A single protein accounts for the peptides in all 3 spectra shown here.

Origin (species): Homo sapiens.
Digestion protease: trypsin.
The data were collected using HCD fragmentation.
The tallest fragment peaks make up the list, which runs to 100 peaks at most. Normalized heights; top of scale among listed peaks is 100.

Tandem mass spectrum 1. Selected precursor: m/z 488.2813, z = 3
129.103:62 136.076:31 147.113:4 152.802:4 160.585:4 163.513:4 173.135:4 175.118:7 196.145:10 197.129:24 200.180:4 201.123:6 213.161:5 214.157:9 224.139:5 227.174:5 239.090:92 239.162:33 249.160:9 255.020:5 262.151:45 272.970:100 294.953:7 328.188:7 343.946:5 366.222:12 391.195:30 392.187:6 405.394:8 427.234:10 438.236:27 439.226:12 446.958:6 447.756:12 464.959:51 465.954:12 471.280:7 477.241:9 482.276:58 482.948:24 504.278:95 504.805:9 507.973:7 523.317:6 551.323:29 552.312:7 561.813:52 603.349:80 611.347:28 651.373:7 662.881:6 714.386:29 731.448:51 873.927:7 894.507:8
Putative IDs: {"QLVDLYKVLESR": "almost certain, 99%"}
Fragment matches:
  175.118 y1
  262.151 y2
  391.195 y3
  504.278 y4
  603.349 y5
  731.448 y6
  366.222 y6++
  894.507 y7
  447.756 y7++
  561.813 y9++
  611.347 y10++
  224.139 b2-H2O
  438.236 b4-H2O
  551.323 b5-H2O
  714.386 b6-H2O
  471.280 b8-H2O++
  214.157 a2
  482.276 p-H2O+++
  213.161 int. LV
  328.188 int. LVD
  136.076 immonium Y

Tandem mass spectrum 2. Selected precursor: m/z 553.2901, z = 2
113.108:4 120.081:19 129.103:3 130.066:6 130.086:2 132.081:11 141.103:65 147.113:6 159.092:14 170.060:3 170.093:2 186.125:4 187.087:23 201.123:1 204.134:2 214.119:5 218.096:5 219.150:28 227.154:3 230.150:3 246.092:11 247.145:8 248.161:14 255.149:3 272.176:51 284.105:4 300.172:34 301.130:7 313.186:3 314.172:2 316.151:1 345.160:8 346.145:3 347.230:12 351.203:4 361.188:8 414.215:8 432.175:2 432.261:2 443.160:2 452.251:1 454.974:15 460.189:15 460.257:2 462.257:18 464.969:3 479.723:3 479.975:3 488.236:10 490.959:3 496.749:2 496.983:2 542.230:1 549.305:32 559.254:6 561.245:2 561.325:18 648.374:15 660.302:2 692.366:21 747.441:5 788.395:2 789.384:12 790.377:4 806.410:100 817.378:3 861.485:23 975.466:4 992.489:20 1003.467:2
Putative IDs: {"LWNMVN[Deamidated]VTK": "almost certain, 99%"}
Fragment matches:
  147.113 y1
  248.161 y2
  347.230 y3
  462.257 y4
  561.325 y5
  692.366 y6
  806.410 y7
  992.489 y8
  496.749 y8++
  300.172 b2
  414.215 b3
  129.103 y1-H2O
  130.086 y1-NH3
  230.150 y2-H2O
  788.395 y7-H2O
  789.384 y7-NH3
  975.466 y8-NH3
  488.236 y8-NH3++
  272.176 a2
  201.123 int. VT
  218.096 int. NM-CO
  246.092 int. NM
  301.130 int. WN
  314.172 int. VN[Deamidated]V
  316.151 int. N[Deamidated]VT
  345.160 int. NMV
  346.145 int. MVN[Deamidated]
  460.189 int. NMVN[Deamidated]
  159.092 immonium W

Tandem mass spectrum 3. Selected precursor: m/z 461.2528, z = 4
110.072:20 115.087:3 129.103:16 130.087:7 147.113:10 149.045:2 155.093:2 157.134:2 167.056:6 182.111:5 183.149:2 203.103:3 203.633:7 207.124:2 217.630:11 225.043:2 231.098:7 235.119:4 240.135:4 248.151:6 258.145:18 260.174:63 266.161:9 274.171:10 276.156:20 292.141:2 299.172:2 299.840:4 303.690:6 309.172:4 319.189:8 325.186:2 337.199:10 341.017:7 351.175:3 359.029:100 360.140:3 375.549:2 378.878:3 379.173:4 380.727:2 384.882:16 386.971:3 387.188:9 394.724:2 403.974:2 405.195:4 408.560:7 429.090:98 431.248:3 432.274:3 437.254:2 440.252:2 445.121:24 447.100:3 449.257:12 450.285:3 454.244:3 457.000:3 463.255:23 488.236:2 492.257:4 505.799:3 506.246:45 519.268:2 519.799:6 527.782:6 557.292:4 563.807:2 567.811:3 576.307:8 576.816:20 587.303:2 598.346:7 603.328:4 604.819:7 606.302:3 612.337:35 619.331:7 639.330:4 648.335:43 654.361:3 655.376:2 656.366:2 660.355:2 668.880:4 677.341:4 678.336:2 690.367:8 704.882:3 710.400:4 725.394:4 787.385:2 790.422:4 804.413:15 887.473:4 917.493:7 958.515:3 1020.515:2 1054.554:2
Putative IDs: {"HKAPLSGPHINAITEEK": "almost certain, 99%"}
Fragment matches:
  147.113 y1
  276.156 y2
  405.195 y3
  203.103 y3++
  506.246 y4
  619.331 y5
  690.367 y6
  804.413 y7
  917.493 y8
  1054.554 y9
  527.782 y9++
  576.307 y10++
  604.819 y11++
  648.335 y12++
  704.882 y13++
  266.161 b2
  337.199 b3
  217.630 b4++
  274.171 b5++
  394.724 b8++
  463.255 b9++
  309.172 b9+++
  519.799 b10++
  576.816 b11++
  384.882 b11+++
  612.337 b12++
  408.560 b12+++
  668.880 b13++
  129.103 y1-H2O
  130.087 y1-NH3
  258.145 y2-H2O
  387.188 y3-H2O
  488.236 y4-H2O
  787.385 y7-NH3
  519.268 y9-NH3++
  639.330 y12-H2O++
  248.151 b2-H2O
  319.189 b3-H2O
  567.811 b11-H2O++
  603.328 b12-H2O++
  710.400 b14-H2O++
  457.000 p-NH3++++
  207.124 int. PH-CO
  231.098 int. TE
  235.119 int. PH
  292.141 int. GPH
  299.172 int. INA
  360.140 int. TEE
  379.173 int. SGPH
  110.072 immonium H

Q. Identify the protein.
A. Interleukin-12 receptor subunit beta-2 (IL12RB2, Q99665).

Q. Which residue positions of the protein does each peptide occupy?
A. LWNMVNVTK (266-274), HKAPLSGPHINAITEEK (518-534), QLVDLYKVLESR (762-773).

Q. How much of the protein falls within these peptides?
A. The protein has 862 residues and they cover 38 of them (4%).